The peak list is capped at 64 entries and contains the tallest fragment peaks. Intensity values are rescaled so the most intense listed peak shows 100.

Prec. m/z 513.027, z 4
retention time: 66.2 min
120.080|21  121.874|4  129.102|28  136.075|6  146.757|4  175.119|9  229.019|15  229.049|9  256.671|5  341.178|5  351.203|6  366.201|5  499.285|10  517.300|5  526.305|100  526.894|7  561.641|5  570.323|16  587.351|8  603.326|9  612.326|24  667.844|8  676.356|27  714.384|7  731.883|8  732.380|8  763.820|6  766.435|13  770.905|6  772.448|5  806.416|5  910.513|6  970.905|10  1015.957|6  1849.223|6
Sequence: KIAEGAQQGDPLSRYIFR
Probability: 0.90
Modifications: none | Formula: C91H145N27O27 | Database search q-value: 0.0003 | Taxon: Homo sapiens | Observed mass: 2048.079 Da
Annotated peaks: 526.305 [y8(2+)], 676.356 [y11(2+)], 612.326 [y10(2+)], 120.080 [imm(F)], 570.323 [b6], 499.285 [b5], 603.326 [y10-H2O(2+)], 175.119 [y1], 732.380 [y12-NH3(2+) M+1], 667.844 [y11-NH3(2+)], 731.883 [y12-NH3(2+)], 136.075 [imm(Y)], 351.203 [y8(3+)], 341.178 [b7-NH3(2+)], 517.300 [y8-H2O(2+)]

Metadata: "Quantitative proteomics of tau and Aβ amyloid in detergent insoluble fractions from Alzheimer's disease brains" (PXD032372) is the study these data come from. The analysed material came from Homo sapiens. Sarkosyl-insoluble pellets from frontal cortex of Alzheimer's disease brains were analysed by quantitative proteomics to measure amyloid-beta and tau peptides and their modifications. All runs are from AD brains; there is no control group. Sample details: material: frontal cortex; clinical group: Alzheimer's disease. Protein digestion was performed with Lys-N. The spectra come from Orbitrap Eclipse, and fragmentation was by HCD.